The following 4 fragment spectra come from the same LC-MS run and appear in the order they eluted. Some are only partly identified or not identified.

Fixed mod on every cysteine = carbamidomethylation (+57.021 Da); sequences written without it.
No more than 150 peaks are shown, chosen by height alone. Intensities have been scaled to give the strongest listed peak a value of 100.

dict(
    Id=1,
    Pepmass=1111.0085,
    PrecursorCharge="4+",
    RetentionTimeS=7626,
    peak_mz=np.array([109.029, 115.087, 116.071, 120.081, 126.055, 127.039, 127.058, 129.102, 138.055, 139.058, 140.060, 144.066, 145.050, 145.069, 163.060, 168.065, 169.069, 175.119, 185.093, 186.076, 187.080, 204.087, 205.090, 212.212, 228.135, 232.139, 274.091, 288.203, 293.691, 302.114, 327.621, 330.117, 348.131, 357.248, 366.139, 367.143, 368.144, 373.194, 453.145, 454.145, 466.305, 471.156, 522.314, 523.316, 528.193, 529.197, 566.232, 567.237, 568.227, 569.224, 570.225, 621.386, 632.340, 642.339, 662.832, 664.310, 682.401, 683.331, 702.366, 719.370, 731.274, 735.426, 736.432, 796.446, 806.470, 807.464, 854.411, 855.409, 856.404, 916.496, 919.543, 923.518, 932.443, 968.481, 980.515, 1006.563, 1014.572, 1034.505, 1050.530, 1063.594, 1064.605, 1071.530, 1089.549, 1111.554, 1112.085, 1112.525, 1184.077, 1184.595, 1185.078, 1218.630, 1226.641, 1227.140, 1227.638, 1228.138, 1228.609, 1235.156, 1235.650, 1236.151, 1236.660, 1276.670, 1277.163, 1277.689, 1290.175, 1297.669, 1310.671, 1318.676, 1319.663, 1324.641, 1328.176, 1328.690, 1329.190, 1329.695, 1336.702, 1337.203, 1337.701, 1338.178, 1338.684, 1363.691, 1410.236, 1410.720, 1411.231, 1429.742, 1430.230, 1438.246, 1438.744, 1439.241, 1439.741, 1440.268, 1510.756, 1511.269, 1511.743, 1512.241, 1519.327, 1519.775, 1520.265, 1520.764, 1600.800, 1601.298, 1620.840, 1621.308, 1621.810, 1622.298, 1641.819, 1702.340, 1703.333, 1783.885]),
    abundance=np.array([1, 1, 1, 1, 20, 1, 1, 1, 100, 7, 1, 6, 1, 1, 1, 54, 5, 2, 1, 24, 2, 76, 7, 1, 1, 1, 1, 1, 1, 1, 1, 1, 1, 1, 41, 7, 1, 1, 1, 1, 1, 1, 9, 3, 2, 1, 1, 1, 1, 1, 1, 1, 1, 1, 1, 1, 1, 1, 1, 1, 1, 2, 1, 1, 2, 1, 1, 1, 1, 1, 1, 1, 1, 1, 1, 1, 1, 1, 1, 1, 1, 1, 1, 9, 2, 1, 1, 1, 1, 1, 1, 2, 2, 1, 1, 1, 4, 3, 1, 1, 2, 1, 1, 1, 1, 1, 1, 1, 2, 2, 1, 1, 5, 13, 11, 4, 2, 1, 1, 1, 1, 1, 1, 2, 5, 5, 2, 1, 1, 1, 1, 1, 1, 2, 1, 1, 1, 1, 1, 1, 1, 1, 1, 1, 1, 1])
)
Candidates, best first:
1. LGLSFNSITVMENGSLANVPHLR plus an N-glycan near 1972 Da; its composition is open (prob. 0.90)
Identified fragments: immonium F = 120.08, HexNAc fragment oxonium = 138.06, HexNAc fragment oxonium iso1 = 139.06, HexNAc fragment oxonium iso2 = 140.06, HexNAc fragment oxonium = 144.07, HexNAc fragment oxonium iso1 = 145.07, HexNAc-2H2O oxonium = 168.07, HexNAc-2H2O oxonium iso1 = 169.07, y1+ = 175.12, HexNAc-H2O oxonium = 186.08, HexNAc-H2O oxonium iso1 = 187.08, HexNAc oxonium = 204.09, HexNAc oxonium iso1 = 205.09, HexHexNAc oxonium = 366.14, HexHexNAc oxonium iso1 = 367.14, HexHexNAc oxonium iso2 = 368.14, y4+ = 522.31, y4+ iso1 = 523.32, Hex2HexNAc oxonium = 528.19, Hex2HexNAc oxonium iso1 = 529.20, y5+ = 621.39, y6+ = 735.43, y6+ iso1 = 736.43, y7+ = 806.47, Y0++ = 1235.16, Y0++ iso1 = 1235.65, Y0++ iso2 = 1236.15, Y0++ iso3 = 1236.66, Y1++ = 1336.70, Y1++ iso1 = 1337.20, Y1++ iso2 = 1337.70, Y2++ = 1438.25, Y2++ iso1 = 1438.74, Y2++ iso2 = 1439.24, Y2++ iso3 = 1439.74, y14-NH3+ = 1519.78

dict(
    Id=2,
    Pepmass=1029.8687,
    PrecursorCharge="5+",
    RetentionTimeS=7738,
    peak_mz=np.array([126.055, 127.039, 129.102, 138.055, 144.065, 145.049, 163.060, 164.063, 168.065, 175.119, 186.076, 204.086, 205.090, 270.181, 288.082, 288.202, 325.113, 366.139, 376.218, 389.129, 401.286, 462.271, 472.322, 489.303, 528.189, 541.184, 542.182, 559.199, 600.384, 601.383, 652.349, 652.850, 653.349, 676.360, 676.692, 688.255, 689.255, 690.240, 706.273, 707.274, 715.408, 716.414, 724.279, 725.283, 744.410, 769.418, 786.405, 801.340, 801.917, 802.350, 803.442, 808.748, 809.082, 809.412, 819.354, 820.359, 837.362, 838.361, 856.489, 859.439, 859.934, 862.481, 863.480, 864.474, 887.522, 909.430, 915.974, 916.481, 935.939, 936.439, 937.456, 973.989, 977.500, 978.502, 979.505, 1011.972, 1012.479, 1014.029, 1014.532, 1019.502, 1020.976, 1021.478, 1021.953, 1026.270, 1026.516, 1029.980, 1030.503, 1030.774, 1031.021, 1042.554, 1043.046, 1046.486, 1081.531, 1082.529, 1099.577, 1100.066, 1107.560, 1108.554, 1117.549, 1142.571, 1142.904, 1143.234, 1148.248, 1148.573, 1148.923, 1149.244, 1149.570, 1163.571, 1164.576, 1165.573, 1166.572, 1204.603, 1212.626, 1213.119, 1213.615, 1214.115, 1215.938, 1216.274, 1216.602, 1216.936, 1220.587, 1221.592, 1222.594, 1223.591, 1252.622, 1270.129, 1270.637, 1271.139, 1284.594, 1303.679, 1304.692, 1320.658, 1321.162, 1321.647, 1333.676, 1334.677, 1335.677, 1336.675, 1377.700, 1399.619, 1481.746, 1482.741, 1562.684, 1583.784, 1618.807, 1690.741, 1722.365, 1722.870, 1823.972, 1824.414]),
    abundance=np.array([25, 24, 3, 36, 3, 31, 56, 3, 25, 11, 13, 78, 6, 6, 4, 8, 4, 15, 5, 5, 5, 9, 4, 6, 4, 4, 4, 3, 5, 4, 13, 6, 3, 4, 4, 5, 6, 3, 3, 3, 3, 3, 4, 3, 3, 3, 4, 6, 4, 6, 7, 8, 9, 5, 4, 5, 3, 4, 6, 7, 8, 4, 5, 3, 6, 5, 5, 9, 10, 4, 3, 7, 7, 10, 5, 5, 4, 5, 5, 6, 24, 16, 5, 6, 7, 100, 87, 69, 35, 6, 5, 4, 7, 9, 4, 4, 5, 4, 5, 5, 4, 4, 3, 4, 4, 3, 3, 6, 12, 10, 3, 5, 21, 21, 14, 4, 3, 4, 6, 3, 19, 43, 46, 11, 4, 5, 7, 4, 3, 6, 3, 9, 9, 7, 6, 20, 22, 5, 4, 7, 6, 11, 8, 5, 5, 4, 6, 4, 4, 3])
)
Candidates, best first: unidentified

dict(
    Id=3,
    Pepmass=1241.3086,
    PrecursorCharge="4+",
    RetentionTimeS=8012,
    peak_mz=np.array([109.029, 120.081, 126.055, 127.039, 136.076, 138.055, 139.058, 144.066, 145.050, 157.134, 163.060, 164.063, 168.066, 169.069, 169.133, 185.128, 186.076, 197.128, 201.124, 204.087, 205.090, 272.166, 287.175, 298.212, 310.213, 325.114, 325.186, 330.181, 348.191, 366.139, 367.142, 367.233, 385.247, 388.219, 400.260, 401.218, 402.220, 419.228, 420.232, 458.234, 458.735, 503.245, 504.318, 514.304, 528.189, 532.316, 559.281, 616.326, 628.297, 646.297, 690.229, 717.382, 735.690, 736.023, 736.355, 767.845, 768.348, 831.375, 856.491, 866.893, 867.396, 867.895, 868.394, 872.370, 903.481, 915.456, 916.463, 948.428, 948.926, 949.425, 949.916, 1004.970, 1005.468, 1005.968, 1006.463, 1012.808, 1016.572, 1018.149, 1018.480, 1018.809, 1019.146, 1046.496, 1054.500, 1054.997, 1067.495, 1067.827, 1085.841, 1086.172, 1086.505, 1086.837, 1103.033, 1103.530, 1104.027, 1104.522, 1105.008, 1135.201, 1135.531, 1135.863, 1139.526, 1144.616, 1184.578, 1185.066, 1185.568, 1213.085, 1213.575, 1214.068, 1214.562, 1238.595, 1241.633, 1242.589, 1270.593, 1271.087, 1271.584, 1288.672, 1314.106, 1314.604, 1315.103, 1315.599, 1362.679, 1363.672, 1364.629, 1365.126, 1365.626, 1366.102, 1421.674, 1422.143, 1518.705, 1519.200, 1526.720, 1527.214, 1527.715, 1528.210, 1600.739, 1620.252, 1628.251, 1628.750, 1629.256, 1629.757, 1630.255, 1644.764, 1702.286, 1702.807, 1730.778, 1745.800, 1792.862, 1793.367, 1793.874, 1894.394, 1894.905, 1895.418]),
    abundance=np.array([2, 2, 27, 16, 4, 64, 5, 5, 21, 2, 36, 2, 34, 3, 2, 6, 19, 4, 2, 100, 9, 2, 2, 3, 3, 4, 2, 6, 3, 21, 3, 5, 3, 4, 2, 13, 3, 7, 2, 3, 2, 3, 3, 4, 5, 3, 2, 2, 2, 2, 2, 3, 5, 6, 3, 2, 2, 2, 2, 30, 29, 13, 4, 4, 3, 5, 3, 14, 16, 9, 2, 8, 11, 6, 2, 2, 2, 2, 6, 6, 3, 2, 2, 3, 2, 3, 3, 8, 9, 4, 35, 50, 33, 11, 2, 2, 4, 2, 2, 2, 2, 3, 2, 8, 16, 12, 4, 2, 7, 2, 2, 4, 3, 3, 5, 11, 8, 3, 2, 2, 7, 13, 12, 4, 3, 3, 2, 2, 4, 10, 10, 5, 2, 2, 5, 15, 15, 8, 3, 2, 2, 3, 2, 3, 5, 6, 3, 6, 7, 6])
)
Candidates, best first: no confident match

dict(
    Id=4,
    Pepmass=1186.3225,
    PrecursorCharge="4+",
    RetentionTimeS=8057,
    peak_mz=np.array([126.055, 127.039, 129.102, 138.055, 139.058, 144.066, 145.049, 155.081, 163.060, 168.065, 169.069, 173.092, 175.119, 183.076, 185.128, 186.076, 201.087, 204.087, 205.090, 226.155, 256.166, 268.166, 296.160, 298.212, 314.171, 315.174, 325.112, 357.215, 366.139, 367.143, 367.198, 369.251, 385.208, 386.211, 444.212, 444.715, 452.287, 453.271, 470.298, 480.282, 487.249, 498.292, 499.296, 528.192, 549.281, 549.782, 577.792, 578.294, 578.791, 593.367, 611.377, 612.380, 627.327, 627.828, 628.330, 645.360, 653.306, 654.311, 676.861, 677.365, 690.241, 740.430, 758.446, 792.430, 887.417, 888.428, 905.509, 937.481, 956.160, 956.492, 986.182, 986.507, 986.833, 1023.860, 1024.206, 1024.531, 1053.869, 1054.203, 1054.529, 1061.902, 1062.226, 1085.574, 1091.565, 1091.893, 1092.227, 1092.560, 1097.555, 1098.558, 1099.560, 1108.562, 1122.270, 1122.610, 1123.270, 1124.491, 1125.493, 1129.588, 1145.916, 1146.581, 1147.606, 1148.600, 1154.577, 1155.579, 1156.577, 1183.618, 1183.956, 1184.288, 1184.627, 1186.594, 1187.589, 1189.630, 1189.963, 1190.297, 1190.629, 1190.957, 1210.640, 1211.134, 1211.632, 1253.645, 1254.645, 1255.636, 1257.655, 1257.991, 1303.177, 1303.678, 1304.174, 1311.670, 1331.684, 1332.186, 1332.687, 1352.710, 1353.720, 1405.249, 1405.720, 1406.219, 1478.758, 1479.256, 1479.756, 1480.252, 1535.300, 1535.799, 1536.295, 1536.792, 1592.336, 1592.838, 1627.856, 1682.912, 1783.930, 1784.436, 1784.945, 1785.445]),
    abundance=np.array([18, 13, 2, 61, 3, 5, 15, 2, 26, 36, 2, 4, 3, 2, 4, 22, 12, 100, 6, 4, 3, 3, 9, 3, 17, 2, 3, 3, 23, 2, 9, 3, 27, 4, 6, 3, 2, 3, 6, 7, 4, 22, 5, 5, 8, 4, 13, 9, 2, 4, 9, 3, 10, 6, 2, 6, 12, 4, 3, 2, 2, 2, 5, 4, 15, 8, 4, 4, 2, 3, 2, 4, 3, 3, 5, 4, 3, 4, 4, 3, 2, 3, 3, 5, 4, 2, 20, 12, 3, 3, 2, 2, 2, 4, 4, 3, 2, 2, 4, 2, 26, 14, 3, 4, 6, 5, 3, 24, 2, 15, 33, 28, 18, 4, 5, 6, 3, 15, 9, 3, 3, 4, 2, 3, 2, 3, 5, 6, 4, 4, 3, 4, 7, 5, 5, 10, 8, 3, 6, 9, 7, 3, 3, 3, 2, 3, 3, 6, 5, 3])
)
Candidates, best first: no confident match

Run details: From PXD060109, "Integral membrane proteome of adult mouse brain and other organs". The sample under study is from Mus musculus. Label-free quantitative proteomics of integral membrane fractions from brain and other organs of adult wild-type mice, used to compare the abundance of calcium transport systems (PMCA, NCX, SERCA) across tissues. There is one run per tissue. Proteins were cut into peptides with trypsin.